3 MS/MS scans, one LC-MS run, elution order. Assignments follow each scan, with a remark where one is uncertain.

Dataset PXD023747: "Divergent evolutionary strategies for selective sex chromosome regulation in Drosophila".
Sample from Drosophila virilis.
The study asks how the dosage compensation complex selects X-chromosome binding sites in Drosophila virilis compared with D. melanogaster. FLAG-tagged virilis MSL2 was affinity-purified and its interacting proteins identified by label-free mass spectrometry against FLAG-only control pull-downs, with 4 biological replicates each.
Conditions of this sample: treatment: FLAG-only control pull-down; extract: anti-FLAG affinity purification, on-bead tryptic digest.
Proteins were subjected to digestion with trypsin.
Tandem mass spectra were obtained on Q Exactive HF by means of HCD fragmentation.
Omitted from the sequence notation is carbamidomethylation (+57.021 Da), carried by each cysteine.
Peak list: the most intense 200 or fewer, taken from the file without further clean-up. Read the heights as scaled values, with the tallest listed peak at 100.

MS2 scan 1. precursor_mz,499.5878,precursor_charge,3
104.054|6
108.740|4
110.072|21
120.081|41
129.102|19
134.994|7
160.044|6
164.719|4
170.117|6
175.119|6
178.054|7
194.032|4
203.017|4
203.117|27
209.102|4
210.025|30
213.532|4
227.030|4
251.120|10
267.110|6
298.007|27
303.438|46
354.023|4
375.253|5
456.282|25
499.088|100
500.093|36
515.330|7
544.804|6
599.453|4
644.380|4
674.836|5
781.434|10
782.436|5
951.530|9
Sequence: FMEHAVHENILR at M+1
Confidence: 0.99
Source protein: BESS domain-containing protein (Dvir\GJ18452, B4ME24)
Measured neutral mass: 1495.742 Da (M+1 peak)
Explained peaks:
175.119: y1 +R
515.330: y4 +NIL
644.380: y5 +E
781.434: y6 +H
951.530: y8 +AV
544.804: y9++ +H
674.836: y11++ +ME
251.120: a2
104.054: imm. M
110.072: imm. H
120.081: imm. F
782.436: y6 13C

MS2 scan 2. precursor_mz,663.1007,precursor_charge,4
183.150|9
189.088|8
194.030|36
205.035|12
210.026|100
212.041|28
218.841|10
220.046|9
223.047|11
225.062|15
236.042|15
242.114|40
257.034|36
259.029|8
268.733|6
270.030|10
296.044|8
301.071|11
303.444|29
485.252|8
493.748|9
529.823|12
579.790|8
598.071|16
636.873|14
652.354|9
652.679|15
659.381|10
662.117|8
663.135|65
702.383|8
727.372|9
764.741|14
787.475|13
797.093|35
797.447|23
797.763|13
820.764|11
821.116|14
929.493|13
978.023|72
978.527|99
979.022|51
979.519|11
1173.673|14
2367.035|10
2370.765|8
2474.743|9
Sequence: STAPPSH[+15.9949]PPTQQMVDASIKNLKER at M+1
Confidence: 0.40
Lower-ranked matches: STAPPSHPPTQQM[+15.9949]VDASIKNLKER at M+1, probability 0.15; STAP[+15.9949]PSHPPTQQMVDASIKNLKER at M+1, probability 0.15; STAPP[+15.9949]SHPPTQQMVDASIKNLKER at M+1, probability 0.15
Too few site-determining ions to place the modification firmly.
Source protein: H15 domain-containing protein (Dvir\GJ22595, B4LVM5)
Measured neutral mass: 2648.374 Da (M+1 peak)
Explained peaks under the best match:
659.381: y5
787.475: y6 +K
529.823: y9++ +ASI
1173.673: y10 +D
636.873: y11++ +V
702.383: y12++ +M
929.493: y16++
978.023: y17++ +P
652.354: y17+++
764.741: y20+++ +PSH[+15.9949]
797.093: y21+++ +P
820.764: y22+++ +A
189.088: b2 +ST
242.114: b3-H2O
978.527: y17++ 13C
979.022: y17++ 13C2
979.519: y17++ 13C3

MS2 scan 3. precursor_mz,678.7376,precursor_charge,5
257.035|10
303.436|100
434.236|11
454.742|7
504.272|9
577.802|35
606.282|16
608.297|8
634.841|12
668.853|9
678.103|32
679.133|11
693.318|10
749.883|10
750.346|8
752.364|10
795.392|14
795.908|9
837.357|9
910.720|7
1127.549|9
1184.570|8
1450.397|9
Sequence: VLRGHESEVFICAWNPSRDLLASGSGDSTAR at M+2
Confidence: 0.90
Source protein: F-box-like/WD repeat-containing protein ebi (Dvir\GJ17774, B4LTL0)
Measured neutral mass: 3388.652 Da (M+2 peak)
Explained peaks:
434.236: y4
606.282: y6 +GD
693.318: y7 +S
750.346: y8 +G
837.357: y9 +S
795.392: y16++
454.742: b8++
504.272: b9++ +V
577.802: b10++ +F
749.883: b13++ +ICA
1127.549: b19++